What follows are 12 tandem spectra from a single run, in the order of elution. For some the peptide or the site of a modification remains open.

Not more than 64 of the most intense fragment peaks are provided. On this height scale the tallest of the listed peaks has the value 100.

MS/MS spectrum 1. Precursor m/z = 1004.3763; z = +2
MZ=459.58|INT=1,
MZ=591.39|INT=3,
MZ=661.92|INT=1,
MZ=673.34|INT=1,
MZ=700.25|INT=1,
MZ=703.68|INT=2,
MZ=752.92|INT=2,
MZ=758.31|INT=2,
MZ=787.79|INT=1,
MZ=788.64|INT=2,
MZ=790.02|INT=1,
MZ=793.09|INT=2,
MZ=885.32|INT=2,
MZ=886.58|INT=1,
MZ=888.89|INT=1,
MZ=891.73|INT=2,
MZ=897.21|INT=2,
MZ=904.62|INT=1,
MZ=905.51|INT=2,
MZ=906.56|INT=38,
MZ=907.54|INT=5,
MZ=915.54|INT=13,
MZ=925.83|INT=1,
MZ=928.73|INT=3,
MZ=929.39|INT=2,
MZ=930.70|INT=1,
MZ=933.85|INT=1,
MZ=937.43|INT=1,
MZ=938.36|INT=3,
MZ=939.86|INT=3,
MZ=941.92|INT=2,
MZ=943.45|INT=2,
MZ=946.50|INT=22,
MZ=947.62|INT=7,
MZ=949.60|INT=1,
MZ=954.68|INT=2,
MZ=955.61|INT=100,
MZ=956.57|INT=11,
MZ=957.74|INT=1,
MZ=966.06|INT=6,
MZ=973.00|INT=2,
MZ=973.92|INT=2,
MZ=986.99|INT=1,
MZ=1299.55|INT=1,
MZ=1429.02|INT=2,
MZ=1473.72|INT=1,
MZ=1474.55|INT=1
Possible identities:
#1 THSREQS(+79.97)SQES(+79.97)GEETR (30%)
#2 THSREQSS(+79.97)QES(+79.97)GEETR (30%)
#3 THS(+79.97)REQSSQES(+79.97)GEETR (15%)
#4 THSREQS(+79.97)S(+79.97)QESGEETR (5%)
#5 other (20%)
Ion assignments, assuming the first:
- 591.39: y5
- 906.56: b7
- 907.54: b7 isotope
- 955.61: precursor-H3PO4 2+
- 1299.55: y11-H3PO4

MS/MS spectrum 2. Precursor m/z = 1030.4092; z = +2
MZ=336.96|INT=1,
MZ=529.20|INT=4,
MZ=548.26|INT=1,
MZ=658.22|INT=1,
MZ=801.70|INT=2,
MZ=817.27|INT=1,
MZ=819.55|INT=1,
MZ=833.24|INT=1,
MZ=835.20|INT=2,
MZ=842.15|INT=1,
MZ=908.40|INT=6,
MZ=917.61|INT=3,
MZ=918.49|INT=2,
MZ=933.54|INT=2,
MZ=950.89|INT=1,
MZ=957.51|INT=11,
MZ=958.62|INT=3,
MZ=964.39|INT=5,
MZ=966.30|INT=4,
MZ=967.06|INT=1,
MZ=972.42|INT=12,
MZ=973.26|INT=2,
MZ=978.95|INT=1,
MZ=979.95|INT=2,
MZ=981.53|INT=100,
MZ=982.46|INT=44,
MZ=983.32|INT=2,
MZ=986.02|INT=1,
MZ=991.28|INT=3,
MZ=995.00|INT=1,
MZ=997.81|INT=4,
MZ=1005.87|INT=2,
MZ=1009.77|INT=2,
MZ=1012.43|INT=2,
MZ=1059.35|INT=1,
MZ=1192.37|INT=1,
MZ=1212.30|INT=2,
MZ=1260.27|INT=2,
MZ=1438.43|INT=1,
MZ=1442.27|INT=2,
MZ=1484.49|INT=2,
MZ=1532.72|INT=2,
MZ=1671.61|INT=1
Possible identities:
#1 GRAEDEGS(+79.97)TEEGGKADEDK (55%)
#2 GRAEDEGST(+79.97)EEGGKADEDK (30%)
Ion assignments, assuming the first:
- 529.20: b5
- 908.40: b18-H3PO4 2+
- 957.51: b18 2+
- 966.30: b9-NH3
- 981.53: precursor-H3PO4 2+

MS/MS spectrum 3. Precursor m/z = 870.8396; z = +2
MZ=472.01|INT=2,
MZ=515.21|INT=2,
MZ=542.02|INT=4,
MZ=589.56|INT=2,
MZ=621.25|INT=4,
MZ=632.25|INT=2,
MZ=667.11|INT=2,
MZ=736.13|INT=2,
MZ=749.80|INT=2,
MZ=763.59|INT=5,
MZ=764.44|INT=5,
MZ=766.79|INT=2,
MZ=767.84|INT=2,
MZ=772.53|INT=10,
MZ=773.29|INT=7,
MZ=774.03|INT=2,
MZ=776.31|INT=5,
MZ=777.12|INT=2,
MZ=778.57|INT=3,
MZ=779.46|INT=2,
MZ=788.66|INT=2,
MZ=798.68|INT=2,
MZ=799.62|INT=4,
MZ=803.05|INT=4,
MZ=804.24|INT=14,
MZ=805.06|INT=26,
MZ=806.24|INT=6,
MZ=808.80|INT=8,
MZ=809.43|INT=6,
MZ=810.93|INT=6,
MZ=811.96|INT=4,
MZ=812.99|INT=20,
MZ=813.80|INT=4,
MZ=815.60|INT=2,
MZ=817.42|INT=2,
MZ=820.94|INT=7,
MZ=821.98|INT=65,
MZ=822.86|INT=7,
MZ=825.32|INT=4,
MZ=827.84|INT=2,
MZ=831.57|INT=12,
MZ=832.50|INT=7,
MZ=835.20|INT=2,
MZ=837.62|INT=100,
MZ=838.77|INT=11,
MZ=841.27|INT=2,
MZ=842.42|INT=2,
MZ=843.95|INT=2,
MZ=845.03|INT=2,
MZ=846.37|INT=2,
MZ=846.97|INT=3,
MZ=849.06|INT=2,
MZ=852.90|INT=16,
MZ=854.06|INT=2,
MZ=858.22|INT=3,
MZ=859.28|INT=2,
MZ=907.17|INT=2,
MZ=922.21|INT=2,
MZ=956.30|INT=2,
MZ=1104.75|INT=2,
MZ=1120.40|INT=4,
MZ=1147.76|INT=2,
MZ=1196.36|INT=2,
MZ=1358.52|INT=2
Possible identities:
#1 KSS(+79.97)PSTGS(+79.97)LDSGNESK (35%)
#2 KSS(+79.97)PS(+79.97)TGSLDSGNESK (15%)
#3 KSS(+79.97)PST(+79.97)GSLDSGNESK (10%)
#4 KS(+79.97)SPSTGS(+79.97)LDSGNESK (10%)
#5 other (30%)
Ion assignments, assuming the first:
- 621.25: y6
- 821.98: precursor-H3PO4 2+
- 831.57: y8-H2O
- 1120.40: b10

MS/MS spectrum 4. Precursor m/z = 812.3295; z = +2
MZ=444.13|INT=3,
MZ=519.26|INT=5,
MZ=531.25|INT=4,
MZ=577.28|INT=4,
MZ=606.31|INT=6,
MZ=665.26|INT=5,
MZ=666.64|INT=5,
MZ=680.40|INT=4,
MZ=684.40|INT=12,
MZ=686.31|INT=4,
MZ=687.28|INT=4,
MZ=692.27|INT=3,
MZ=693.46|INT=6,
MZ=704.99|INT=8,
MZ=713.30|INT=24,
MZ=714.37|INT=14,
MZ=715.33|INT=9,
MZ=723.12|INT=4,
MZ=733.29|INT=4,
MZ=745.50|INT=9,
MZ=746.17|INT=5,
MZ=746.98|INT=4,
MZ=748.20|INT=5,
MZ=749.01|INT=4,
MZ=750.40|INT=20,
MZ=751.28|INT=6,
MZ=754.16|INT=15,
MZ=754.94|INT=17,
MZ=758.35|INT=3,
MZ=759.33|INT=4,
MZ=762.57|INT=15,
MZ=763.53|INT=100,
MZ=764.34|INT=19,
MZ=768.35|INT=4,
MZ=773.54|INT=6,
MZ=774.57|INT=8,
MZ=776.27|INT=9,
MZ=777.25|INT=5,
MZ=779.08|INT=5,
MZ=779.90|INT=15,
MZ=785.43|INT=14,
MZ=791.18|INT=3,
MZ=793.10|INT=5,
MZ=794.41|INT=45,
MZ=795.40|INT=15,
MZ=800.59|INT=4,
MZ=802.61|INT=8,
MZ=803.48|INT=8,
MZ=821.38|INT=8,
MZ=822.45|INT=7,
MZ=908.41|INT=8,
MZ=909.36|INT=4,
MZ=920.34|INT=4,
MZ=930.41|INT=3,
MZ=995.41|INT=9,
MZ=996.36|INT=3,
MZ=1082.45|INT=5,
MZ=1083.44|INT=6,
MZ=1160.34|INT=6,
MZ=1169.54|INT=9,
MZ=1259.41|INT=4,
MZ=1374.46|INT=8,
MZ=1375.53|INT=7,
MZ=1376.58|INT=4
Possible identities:
#1 TGS(+79.97)ESSSSAGSSGSLSR (70%)
#2 TGSES(+79.97)SSSAGSSGSLSR (15%)
#3 T(+79.97)GSESSSSAGSSGSLSR (10%)
Ion assignments, assuming the first:
- 444.13: b5-H3PO4
- 519.26: y5
- 531.25: b6-H3PO4
- 606.31: y6
- 684.40: y15-H3PO4 2+
- 693.46: y7
- 713.30: y16-H3PO4 2+
- 750.40: y8
- 751.28: y8 isotope
- 763.53: precursor-H3PO4 2+
- 776.27: b9-H3PO4
- 777.25: b9-H3PO4 isotope
- 821.38: y9
- 908.41: y10
- 909.36: y10 isotope
- 920.34: b11-H3PO4
- 995.41: y11
- 996.36: y11 isotope
- 1082.45: y12
- 1169.54: y13

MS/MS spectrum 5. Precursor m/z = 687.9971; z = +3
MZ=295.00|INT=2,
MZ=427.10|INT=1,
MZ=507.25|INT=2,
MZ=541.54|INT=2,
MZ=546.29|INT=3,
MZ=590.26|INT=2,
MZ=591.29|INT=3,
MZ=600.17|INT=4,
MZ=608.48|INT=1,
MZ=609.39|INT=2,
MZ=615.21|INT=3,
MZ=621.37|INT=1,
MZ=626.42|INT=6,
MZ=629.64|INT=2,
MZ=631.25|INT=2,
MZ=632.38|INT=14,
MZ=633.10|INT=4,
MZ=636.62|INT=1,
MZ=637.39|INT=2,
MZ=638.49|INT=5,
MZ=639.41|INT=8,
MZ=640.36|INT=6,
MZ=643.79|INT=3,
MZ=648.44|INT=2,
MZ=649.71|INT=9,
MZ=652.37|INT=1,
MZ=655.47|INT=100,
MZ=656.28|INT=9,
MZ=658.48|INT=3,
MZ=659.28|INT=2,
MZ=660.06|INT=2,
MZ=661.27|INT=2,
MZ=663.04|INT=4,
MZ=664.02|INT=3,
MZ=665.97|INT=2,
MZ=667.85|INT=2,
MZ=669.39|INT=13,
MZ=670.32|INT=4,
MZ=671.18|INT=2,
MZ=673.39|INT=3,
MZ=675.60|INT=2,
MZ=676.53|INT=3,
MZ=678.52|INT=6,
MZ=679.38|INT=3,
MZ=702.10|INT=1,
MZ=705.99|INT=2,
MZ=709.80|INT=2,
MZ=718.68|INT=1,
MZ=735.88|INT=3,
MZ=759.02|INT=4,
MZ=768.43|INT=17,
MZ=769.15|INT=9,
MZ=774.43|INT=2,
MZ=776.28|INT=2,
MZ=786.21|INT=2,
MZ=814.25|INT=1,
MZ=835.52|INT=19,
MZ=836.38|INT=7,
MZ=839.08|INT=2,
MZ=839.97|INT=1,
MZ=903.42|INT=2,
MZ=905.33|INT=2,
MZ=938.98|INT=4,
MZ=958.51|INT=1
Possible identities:
#1 S(+79.97)PKPVKPVEDEDDTGLQK (99%)
Calculated monoisotopic mass: 2060.9667 Da
Intensity explained: 46%
Cleavages seen: 6 of 17
Ion assignments:
- 546.29: y5
- 632.38: y17 3+
- 639.41: b17 3+
- 643.79: b11 2+
- 655.47: precursor-H3PO4 3+
- 673.39: y12 2+
- 709.80: b13-H3PO4 2+
- 759.02: b13 2+
- 835.52: y15 2+

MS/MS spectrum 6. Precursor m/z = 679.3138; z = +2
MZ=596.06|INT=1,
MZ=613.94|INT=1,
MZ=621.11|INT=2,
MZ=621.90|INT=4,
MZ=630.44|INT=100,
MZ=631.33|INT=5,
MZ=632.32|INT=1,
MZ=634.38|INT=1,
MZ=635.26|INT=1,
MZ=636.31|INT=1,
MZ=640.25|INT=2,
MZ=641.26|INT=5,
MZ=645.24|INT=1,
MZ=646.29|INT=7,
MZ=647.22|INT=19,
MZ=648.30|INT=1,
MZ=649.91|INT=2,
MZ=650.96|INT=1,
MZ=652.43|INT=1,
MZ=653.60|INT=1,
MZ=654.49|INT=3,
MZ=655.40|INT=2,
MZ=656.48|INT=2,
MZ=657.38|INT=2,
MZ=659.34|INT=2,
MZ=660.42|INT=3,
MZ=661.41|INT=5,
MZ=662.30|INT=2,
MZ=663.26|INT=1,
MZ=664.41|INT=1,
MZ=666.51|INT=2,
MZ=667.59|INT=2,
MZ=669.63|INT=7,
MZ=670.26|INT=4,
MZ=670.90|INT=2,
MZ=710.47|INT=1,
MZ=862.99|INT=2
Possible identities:
#1 S(+79.97)RESLNMDVVK (55%)
#2 SRES(+79.97)LNMDVVK (35%)
Ion assignments, assuming the first:
- 630.44: precursor-H3PO4 2+

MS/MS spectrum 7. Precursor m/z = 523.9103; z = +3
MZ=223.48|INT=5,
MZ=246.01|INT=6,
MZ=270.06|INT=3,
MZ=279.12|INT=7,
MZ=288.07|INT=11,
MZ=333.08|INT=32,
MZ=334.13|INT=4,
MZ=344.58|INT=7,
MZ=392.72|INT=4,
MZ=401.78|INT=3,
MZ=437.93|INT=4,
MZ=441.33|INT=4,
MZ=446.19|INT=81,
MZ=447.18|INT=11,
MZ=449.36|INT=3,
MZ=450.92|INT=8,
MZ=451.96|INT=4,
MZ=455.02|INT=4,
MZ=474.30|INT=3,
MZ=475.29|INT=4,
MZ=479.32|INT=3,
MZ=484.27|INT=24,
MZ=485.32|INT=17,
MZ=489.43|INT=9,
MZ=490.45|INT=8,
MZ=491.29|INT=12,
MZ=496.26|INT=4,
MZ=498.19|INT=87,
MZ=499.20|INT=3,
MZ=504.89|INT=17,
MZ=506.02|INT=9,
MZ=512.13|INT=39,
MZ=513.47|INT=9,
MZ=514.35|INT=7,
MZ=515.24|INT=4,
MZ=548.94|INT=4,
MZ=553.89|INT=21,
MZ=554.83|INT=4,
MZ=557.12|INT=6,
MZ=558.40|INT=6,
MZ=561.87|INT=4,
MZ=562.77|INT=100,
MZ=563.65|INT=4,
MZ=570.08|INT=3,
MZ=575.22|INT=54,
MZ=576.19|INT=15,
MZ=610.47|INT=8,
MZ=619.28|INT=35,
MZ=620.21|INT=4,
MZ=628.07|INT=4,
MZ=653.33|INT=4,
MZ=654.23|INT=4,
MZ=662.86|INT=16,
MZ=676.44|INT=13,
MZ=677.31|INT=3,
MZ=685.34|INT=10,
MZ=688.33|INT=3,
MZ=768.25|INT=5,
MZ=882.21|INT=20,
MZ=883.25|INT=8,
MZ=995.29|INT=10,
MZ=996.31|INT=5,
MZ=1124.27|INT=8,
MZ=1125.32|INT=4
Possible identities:
#1 SLSS(+79.97)PTDNLELSAR (70%)
#2 SLS(+79.97)SPTDNLELSAR (15%)
#3 S(+79.97)LSSPTDNLELSAR (10%)
Ion assignments, assuming the first:
- 246.01: y2
- 270.06: b3-H2O
- 288.07: b3
- 333.08: y3
- 344.58: y6 2+
- 401.78: y7 2+
- 446.19: y4
- 447.18: y4 isotope
- 449.36: b9-H3PO4 2+
- 455.02: b4
- 491.29: precursor-H3PO4 3+
- 498.19: b9 2+
- 513.47: b10-H3PO4 2+
- 553.89: b10-H2O 2+
- 557.12: y5-H2O
- 558.40: y10 2+
- 562.77: b10 2+
- 575.22: y5
- 576.19: y5 isotope
- 619.28: b11 2+
- 662.86: b12 2+
- 676.44: y12-H2O 2+
- 685.34: y12 2+
- 688.33: y6
- 768.25: b7
- 882.21: b8
- 883.25: b8 isotope
- 995.29: b9
- 996.31: b9 isotope
- 1124.27: b10
- 1125.32: b10 isotope

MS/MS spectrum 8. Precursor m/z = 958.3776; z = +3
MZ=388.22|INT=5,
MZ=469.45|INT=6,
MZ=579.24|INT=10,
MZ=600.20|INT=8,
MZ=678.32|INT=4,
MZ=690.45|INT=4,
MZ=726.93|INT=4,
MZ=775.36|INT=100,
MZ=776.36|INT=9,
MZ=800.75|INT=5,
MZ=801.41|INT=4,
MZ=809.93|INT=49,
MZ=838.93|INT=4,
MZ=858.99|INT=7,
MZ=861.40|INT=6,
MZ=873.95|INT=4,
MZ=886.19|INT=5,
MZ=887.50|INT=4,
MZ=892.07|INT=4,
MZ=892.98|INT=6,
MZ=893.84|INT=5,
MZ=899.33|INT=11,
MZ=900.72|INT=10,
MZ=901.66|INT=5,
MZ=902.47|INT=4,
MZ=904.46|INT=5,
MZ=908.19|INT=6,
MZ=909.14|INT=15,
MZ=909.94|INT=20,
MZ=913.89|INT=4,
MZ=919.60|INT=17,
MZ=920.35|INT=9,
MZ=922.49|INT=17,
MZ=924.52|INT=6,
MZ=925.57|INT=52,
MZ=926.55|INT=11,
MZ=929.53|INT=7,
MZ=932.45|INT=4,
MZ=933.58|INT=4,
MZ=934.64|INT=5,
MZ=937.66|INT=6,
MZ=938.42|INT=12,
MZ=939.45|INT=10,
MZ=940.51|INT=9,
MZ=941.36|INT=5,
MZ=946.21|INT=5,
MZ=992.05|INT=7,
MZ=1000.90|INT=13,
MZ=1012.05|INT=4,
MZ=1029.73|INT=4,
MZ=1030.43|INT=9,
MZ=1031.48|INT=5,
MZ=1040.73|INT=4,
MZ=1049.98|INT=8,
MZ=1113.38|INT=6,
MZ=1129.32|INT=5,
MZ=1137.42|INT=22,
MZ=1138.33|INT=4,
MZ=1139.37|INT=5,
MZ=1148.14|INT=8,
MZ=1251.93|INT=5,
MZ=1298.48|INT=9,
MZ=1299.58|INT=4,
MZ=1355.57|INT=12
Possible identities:
#1 EIEDLSQSQS(+79.97)PES(+79.97)ETDYPVSTDTR (60%)
#2 EIEDLSQSQS(+79.97)PESET(+79.97)DYPVSTDTR (25%)
#3 other (15%)
Ion assignments, assuming the first:
- 388.22: y7 2+
- 579.24: y5
- 600.20: b5
- 678.32: y6
- 775.36: y7
- 776.36: y7 isotope
- 838.93: y14 2+
- 919.60: b16-H3PO4 2+
- 920.35: y8-H2O
- 922.49: y15 2+
- 925.57: precursor-H3PO4 3+
- 938.42: y8
- 1000.90: b17-H3PO4 2+
- 1030.43: b9
- 1031.48: b9 isotope
- 1137.42: y19 2+
- 1148.14: b19 2+

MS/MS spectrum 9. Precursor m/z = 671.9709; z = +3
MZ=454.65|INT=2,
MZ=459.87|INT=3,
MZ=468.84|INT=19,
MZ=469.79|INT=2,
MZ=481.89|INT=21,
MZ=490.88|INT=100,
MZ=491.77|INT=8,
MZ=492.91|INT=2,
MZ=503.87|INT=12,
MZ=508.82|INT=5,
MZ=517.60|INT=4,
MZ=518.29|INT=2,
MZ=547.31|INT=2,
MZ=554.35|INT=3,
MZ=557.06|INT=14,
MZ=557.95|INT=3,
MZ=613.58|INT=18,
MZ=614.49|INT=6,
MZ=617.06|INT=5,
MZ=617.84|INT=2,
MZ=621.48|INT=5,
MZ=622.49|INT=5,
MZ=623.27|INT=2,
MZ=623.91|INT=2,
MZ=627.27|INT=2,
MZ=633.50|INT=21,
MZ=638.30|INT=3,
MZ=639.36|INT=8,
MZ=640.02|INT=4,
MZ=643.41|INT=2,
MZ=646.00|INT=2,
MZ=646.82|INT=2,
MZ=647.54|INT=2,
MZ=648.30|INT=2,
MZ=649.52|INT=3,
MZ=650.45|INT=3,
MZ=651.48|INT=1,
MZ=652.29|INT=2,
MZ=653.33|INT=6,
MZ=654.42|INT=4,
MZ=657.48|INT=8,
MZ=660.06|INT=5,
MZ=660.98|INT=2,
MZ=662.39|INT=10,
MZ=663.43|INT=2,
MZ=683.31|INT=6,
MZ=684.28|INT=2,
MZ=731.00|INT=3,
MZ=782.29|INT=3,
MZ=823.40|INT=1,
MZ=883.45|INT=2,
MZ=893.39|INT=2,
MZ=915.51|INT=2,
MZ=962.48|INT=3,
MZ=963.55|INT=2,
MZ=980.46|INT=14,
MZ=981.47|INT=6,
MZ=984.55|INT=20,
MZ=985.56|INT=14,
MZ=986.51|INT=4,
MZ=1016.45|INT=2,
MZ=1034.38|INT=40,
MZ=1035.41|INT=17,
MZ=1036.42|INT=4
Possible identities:
#1 GTFRES(+79.97)YIPTVEDTYR (75%)
#2 GT(+79.97)FRESYIPTVEDTYR (20%)
#3 GTFRESY(+79.97)IPTVEDTYR (5%)
Ion assignments, assuming the first:
- 468.84: b8-H3PO4 2+
- 481.89: y8-H2O 2+
- 490.88: y8 2+
- 547.31: y9 2+
- 554.35: y4
- 639.36: precursor-H3PO4 3+
- 683.31: y5
- 684.28: y5 isotope
- 731.00: b12 2+
- 782.29: y6
- 980.46: y8
- 981.47: y8 isotope
- 1034.38: b8
- 1035.41: b8 isotope

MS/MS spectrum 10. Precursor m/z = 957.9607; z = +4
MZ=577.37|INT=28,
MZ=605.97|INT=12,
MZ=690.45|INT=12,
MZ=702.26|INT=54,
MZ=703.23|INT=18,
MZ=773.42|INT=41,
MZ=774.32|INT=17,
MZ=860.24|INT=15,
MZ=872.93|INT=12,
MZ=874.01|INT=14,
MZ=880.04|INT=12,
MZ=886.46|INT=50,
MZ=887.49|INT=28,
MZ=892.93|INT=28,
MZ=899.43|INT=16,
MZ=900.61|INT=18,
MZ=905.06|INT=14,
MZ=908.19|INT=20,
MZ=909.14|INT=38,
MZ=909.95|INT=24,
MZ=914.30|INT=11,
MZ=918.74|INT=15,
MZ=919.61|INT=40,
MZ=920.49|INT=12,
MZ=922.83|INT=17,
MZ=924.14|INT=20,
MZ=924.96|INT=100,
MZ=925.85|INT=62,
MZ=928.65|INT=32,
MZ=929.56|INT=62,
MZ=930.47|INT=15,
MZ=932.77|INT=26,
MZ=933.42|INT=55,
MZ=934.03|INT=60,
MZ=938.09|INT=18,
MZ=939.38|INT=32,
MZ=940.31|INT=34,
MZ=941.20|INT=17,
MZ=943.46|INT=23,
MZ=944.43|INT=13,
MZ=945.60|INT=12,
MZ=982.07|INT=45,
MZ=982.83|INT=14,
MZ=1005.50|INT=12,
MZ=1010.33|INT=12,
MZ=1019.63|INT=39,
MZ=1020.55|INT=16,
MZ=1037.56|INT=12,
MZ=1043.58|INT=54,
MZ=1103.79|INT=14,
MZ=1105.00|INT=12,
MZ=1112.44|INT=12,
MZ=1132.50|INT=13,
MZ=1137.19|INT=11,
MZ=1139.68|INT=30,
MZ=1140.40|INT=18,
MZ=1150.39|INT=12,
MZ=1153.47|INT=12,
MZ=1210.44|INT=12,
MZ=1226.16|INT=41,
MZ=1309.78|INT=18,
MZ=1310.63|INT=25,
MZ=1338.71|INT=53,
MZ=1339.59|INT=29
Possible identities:
#1 VEAIPNS(+79.97)KSEEETS(+79.97)PLVTHQNPAGPVAIAPELESK (40%)
#2 VEAIPNSKS(+79.97)EEETS(+79.97)PLVTHQNPAGPVAIAPELESK (20%)
#3 VEAIPNSKSEEET(+79.97)S(+79.97)PLVTHQNPAGPVAIAPELESK (10%)
#4 VEAIPNSKSEEETS(+79.97)PLVT(+79.97)HQNPAGPVAIAPELESK (5%)
#5 other (25%)
Ion assignments, assuming the first:
- 577.37: y11 2+
- 605.97: y12 2+
- 702.26: y6
- 703.23: y6 isotope
- 773.42: y7
- 774.32: y7 isotope
- 886.46: y8
- 887.49: y8 isotope
- 919.61: b8
- 920.49: b8 isotope
- 933.42: precursor-H3PO4 4+
- 982.07: b27 3+
- 1019.63: b28 3+
- 1037.56: b10-H3PO4
- 1153.47: y11
- 1226.16: b21 2+
- 1338.71: b24 2+

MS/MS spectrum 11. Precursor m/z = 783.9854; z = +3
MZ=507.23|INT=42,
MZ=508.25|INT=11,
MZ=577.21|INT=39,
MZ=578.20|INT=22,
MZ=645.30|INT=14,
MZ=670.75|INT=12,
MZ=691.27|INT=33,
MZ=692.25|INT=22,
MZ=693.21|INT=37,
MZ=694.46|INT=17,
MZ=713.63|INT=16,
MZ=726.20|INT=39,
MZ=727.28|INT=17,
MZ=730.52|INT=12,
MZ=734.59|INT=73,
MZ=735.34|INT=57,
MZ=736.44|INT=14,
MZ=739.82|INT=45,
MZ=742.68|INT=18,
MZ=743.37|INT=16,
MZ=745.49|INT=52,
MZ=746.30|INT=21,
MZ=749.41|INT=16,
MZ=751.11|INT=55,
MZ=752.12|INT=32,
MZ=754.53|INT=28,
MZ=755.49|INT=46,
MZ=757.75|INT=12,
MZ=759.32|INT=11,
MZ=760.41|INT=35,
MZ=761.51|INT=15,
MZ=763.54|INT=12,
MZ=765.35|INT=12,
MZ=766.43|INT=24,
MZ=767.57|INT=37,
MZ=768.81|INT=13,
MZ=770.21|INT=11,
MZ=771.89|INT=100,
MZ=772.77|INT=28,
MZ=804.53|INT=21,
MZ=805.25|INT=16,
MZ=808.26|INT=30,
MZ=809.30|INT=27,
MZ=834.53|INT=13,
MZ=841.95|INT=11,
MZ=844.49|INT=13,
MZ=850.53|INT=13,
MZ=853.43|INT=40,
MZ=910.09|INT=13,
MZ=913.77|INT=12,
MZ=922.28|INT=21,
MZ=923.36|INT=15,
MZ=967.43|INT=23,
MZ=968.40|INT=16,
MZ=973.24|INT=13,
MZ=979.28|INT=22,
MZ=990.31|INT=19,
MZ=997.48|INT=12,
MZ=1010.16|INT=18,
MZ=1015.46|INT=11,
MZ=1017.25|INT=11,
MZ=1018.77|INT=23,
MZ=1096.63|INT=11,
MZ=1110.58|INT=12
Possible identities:
#1 SNISGWWS(+79.97)SDDNLDGEGGAFR (60%)
#2 SNISGWWSS(+79.97)DDNLDGEGGAFR (25%)
#3 other (15%)
Ion assignments, assuming the first:
- 507.23: y5
- 508.25: y5 isotope
- 645.30: b6
- 693.21: y7
- 751.11: precursor-H3PO4 3+
- 760.41: y14 2+
- 771.89: b13 2+
- 808.26: y8
- 853.43: y15 2+
- 922.28: b16 2+
- 979.28: b18 2+

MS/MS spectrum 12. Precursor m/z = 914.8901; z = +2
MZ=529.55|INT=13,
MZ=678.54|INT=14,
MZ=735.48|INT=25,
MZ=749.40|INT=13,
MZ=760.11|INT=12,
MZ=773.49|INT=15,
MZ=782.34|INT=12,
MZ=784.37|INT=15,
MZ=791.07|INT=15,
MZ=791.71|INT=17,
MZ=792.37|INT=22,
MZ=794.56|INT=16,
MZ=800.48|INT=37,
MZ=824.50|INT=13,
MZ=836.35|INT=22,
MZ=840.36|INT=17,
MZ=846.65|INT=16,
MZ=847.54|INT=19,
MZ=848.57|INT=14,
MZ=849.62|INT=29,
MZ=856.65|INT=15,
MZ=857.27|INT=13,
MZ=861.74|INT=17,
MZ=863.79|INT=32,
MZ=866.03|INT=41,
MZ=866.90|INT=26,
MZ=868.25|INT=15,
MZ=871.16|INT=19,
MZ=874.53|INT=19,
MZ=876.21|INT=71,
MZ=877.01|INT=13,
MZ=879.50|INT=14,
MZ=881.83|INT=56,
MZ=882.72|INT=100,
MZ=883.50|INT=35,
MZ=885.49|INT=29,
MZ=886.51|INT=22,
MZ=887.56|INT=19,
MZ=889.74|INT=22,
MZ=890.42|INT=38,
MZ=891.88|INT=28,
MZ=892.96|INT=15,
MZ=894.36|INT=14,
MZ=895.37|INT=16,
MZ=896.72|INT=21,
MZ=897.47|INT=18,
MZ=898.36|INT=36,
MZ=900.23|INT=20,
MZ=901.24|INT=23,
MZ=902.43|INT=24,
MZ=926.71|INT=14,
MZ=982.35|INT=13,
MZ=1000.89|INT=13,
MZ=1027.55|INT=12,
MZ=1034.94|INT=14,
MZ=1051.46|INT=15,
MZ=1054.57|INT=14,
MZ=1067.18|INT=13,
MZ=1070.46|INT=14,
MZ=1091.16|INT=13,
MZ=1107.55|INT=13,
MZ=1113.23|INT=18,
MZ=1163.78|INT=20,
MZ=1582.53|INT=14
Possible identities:
#1 QLTVES(+79.97)DESGDDLLDI (40%)
#2 QLTVESDES(+79.97)GDDLLDI (30%)
#3 QLT(+79.97)VESDESGDDLLDI (20%)
Ion assignments, assuming the first:
- 836.35: b7-NH3
- 847.54: y8
- 866.03: precursor-H3PO4 2+
- 982.35: b8
- 1051.46: b9-H2O
- 1582.53: b14

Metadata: Sample: Mus musculus. Sample conditions: material: hippocampus; time: 9 months of age; extract: TiO2-enriched phosphopeptides. The proteins had been digested by trypsin. The measurements used LTQ Orbitrap Elite as the mass spectrometer and CID for fragmentation. Fragments were measured at unit resolution, so match them within 0.5 m/z.